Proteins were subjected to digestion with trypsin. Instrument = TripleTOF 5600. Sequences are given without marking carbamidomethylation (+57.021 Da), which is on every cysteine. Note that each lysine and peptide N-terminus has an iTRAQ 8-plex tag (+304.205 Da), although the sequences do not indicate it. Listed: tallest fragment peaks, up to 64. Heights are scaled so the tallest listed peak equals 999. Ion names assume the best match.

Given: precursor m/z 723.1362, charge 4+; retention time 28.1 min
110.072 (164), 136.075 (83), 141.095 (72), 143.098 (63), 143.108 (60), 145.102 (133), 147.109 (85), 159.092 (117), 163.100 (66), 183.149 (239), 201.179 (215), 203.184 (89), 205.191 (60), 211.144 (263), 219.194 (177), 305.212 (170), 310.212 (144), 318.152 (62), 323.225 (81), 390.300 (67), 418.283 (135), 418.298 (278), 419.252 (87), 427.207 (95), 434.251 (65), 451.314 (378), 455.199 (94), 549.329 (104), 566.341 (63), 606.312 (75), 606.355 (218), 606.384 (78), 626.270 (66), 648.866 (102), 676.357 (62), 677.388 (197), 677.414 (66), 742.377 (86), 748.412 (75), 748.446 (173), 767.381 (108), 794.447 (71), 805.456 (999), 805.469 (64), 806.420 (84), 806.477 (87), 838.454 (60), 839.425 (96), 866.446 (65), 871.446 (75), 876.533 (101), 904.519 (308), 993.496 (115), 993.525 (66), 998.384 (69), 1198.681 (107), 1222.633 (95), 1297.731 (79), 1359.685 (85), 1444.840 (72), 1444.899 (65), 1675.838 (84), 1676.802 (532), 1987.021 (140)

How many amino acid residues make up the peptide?
The peptide has 22 residues.

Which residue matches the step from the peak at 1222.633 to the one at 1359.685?
A residue mass of 137.059, that of histidine (H), matches the observed gap of 137.052.

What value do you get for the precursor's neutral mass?
Computed: 2888.516 Da. Method: (m/z − 1.00728) × 4.

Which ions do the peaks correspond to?
mz,ion
451.314,y1 +K
566.341,y2 +D
794.447,y4 +DI
1222.633,y8
1359.685,y9 +H
1676.802,y12 +PGY
993.525,y15²⁺ +PLV
418.298,b1 +I
549.329,b2 +M
606.355,b3 +G
677.388,b4 +A
748.446,b5 +A
805.456,b6 +G
904.519,b7 +V
390.300,a1
183.149,int(PL-CO)
211.144,int(PL)
310.212,int(VPL)
455.199,int(PGYH)
110.072,imm H
136.075,imm Y
305.212,intact tag

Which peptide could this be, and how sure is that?
IMGAAGVPLVPGYHGNEQDIDK, 99%

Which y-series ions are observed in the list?
y1, y2, y4, y8, y9, y12 and y15.

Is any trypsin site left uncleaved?
It has none.

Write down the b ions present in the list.
b1, b2, b3, b4, b5, b6 and b7.